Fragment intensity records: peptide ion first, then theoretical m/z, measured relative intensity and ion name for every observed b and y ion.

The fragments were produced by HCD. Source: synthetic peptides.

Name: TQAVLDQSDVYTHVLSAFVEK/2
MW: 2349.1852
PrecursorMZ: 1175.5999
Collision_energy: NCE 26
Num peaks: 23
230.11 20 b2
301.15 100 b3
375.22 16 y3
400.22 78 b4
522.29 66 y4
593.33 24 y5
628.33 53 b6
680.36 57 y6
793.45 57 y7
892.51 21 y8
958.45 21 b9
975.99 86 y17²⁺
1025.53 69 y18²⁺
1061.05 67 y19²⁺
1130.62 23 y10
1293.68 83 y11
1392.75 25 y12
1507.78 54 y13
1557.75 26 b14
1594.81 56 y14
1670.84 21 b15
1722.87 25 y15
1837.90 24 y16

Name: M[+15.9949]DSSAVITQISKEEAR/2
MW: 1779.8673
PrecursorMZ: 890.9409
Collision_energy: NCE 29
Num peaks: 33
175.12 8 y1
246.16 19 y2
263.07 30 b2
350.10 16 b3
375.20 8 y3
437.13 5 b4
504.24 11 y4
508.17 18 b5
531.28 3 y9²⁺
587.82 5 y10²⁺
607.24 27 b6
632.34 10 y5
637.36 10 y11²⁺
672.88 8 y12²⁺
716.39 8 y13²⁺
719.37 38 y6
720.32 10 b7
759.91 40 y14²⁺
817.42 5 y15²⁺
821.37 3 b8
832.45 25 y7
949.43 3 b9
960.51 29 y8
1061.56 100 y9
1174.64 90 y10
1273.71 39 y11
1344.75 18 y12
1406.68 2 b13
1431.78 15 y13
1518.81 6 y14
1535.73 5 b14
1606.76 2 b15
1633.84 2 y15

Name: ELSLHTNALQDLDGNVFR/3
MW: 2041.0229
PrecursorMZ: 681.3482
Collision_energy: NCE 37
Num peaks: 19
175.12 30 y1
243.13 9 b2
322.19 15 y2
330.17 3 b3
421.26 6 y3
535.30 10 y4
580.31 10 b5
592.32 100 y5
681.34 21 y12²⁺
707.35 88 y6
754.37 3 b14²⁺
795.40 10 b7
820.43 43 y7
866.44 42 b8
900.46 2 y16²⁺
935.46 50 y8
979.52 11 b9
1063.52 20 y9
1222.61 4 b11